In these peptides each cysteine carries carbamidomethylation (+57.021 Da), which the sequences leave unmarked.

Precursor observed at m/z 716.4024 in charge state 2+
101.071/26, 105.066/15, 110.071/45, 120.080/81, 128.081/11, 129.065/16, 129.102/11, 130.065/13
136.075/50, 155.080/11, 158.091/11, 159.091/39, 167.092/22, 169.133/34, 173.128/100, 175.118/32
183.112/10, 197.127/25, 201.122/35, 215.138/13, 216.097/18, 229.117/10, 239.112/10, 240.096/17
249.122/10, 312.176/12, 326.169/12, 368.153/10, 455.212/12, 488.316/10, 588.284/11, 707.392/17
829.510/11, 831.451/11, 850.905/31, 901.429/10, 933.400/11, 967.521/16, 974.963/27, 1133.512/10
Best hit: QQQFADLLSIIR - very likely
Calculated monoisotopic mass: 1430.7882 Da | Mass error: +1.5 ppm | Cleavages seen: 3 of 11 | Protein match: Bm7212 (bma-cand-1, A0A0K0JRD2) | Precursor neutral mass: 1430.790 Da | Residues the ladder does not order: Q1-A5, D6-L8, S9-I11
Peak labels:
- 101.07: a1
- 120.08: imm. F
- 158.09: y1-NH3
- 175.12: y1
- 239.11: b2-H2O
- 240.10: b2-NH3
- 368.15: b3-NH3
- 488.32: y4
- 707.39: precursor-H2O²⁺
- 829.51: y7

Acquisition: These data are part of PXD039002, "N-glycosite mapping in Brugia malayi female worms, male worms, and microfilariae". The sample was taken from Brugia malayi. Sample details: material: microfilariae; time: microfilariae; treatment: PNGase F deglycosylation in 18O water; extract: total tryptic peptides (no enrichment). The proteins were cleaved with trypsin. The instrument was Q Exactive, and the fragmentation method was HCD.